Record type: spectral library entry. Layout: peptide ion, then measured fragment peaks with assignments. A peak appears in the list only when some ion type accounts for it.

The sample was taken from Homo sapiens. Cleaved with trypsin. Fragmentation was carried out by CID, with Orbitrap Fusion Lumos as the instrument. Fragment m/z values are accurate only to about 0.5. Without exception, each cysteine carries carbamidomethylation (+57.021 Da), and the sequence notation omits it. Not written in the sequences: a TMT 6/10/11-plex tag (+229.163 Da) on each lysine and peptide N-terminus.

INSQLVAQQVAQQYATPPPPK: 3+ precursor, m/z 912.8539
(334.33 2) y4 2+|(376.30 3) y1|(382.90 48) y5 2+|(473.31 6) y2|(570.42 7) y3|(656.08 5) b10 2+
(667.46 15) y4|(668.38 6) y4 13C|(691.58 4) b11 2+|(754.40 2) y12-H2O 2+|(763.56 3) y12 2+|(764.52 100) y5
(765.49 41) y5 13C|(785.49 4) b5|(819.82 20) b13 2+|(865.50 13) y6|(884.56 12) b6|(885.53 8) b6 13C
(900.92 8) b14 2+|(936.47 9) y7 or b15 2+|(955.58 5) b7|(956.64 2) b7 13C|(978.35 20) b16-H2O 2+|(986.91 17) b16 2+
(1026.93 17) b17-H2O 2+ or b17-NH3 2+|(1081.65 2) y8-H2O|(1083.63 6) b8|(1099.61 2) y8|(1211.66 3) b9|(1212.61 3) b9 13C
(1310.70 8) b10|(1311.71 6) b10 13C|(1381.74 4) b11|(1509.77 4) b12|(1972.90 11) b16
Confidence in the match: firm

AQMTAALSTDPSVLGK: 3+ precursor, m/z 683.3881
(376.27 13) y1|(415.37 24) y6 2+ or y2-H2O|(433.33 69) y2|(434.31 4) y2 13C|(458.87 16) b7 2+|(502.41 13) b8 2+
(523.36 2) y8 2+|(543.88 12) b9-H2O 2+|(546.42 44) y3|(547.43 4) y3 13C|(601.45 12) b10-H2O 2+|(610.29 10) b10 2+
(645.39 5) y4|(693.38 4) b12-H2O 2+|(743.01 71) b13-H2O 2+|(752.00 21) b13 2+|(803.43 12) b6|(808.57 100) b14 2+
(829.54 36) y6|(830.52 6) y6 13C|(837.12 17) b15 2+|(916.53 17) b7|(917.49 4) b7 13C|(944.57 6) y7
(945.69 2) y7 13C|(1003.54 2) b8|(1045.61 3) y8|(1104.53 2) b9|(1219.60 20) b10|(1220.57 6) b10 13C
Confidence in the match: firm

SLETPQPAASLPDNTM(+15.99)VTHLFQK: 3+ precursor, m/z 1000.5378
(559.36 35) b3|(651.42 55) y3|(660.41 29) b4|(675.37 13) y9 2+|(732.38 16) y10 2+|(764.47 35) y4
(838.39 84) y12 2+|(884.47 13) y5-NH3|(885.47 100) b6|(886.48 53) b6 13C|(894.98 14) y13 2+|(901.58 36) y5
(929.55 17) y14-H2O 2+|(938.62 16) y14 2+|(964.58 73) b7-H2O|(982.42 36) b7|(1058.11 35) y17 2+|(1124.51 40) b9
(1170.71 24) y19 2+|(1175.15 26) b20 2+|(1193.54 13) b10-H2O|(1211.70 26) b10|(1306.73 31) b11-H2O|(1312.69 25) b22 2+
(1324.70 55) b11|(1536.71 15) b13|(1675.84 76) y12
Confidence in the match: firm

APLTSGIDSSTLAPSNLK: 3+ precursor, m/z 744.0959
(301.22 2) b1|(376.25 10) y1|(394.18 11) y5 2+|(429.90 5) y6 2+|(489.31 3) y2|(511.37 5) b3
(536.36 7) b9 2+|(603.43 3) y3|(612.37 13) b4|(621.43 17) b11-H2O 2+|(677.96 74) b12-H2O 2+|(686.84 15) b12 2+
(690.41 3) y4|(699.46 2) b5|(713.50 11) b13-H2O 2+|(722.53 100) b13 2+|(770.47 3) y5-NH3|(787.51 84) y5
(788.46 10) y5 13C|(858.52 29) y6|(859.49 4) y6 13C|(869.53 5) b7|(928.00 16) b17 2+|(971.55 5) y7
(984.48 2) b8|(1372.71 3) b12|(1443.69 7) b13
Confidence in the match: firm

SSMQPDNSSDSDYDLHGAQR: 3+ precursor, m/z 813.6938
(431.15 58) y4|(480.13 20) y8 2+|(535.18 16) b3|(568.30 44) y5|(581.13 24) y10 2+|(663.33 100) b4 or y6-H2O
(681.25 20) y6|(725.96 20) y13 2+|(731.87 11) b12-H2O 2+|(875.39 36) b6|(888.75 42) y16 2+|(959.35 19) y8
(989.26 12) b7|(1004.85 33) b16 2+|(1074.48 11) y9|(1076.35 14) b8|(1161.42 16) y10|(1276.58 12) y11
(1278.45 18) b10|(1480.44 20) b12|(1564.59 10) y14|(1758.56 10) b14|(1871.66 11) b15
Confidence in the match: firm

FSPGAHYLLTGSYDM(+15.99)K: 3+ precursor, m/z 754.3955
(376.24 14) y1|(413.72 42) b6 2+|(495.28 74) b7 2+|(523.31 13) y2|(551.85 100) b8 2+|(608.41 86) b9 2+
(636.94 11) y9 2+|(638.35 25) y3|(649.92 58) b10-H2O 2+|(658.93 33) b10 2+|(678.37 19) b11-H2O 2+|(687.45 23) b11 2+
(689.39 17) b5|(690.45 8) b5 13C|(718.33 8) y10 2+|(721.98 35) b12-H2O 2+|(801.37 22) y4|(803.49 33) b13-H2O 2+
(812.47 8) b13 2+|(826.43 9) b6|(869.99 26) b14 2+|(888.38 22) y5|(945.42 57) y6|(1028.40 7) y7-H2O
(1046.49 51) y7|(1047.53 7) y7 13C|(1159.61 23) y8|(1272.65 12) y9
Confidence in the match: firm